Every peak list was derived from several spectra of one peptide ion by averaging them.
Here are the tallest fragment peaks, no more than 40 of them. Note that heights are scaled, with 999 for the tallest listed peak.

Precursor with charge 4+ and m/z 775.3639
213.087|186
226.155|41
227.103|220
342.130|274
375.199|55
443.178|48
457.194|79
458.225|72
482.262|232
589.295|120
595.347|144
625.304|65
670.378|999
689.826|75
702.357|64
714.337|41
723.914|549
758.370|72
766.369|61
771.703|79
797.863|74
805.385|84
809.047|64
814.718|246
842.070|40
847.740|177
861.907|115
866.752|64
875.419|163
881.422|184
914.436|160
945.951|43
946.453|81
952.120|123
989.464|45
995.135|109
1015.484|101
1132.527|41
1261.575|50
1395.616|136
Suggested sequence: KPAGNFSPDTPHESEKPAPSTHEVTPDEP, confident
Calculated monoisotopic mass: 3097.4265 Da
Bond coverage: 15 of 28
Taxon: Escherichia coli
What each peak is:
- PD internal, 213.087
- b2, 226.155
- y2-18, 227.103
- y3-18, 342.130
- TPDE internal, 443.178
- y4, 457.194
- b12(2+), 625.304
- b13(2+), 689.826
- b7, 702.357
- b22(3+), 771.703
- b15(2+), 797.863
- b23(3+), 814.718
- b24(3+), 847.740
- b16(2+), 861.907
- b25(3+), 881.422
- b9, 914.436
- b18(2+), 945.951
- b18(2+) M+1, 946.453
- b27(3+), 952.120
- b28(3+), 995.135
- b10, 1015.484
- y12-18, 1261.575

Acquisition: The sample comes from Escherichia coli. Frag. method: HCD.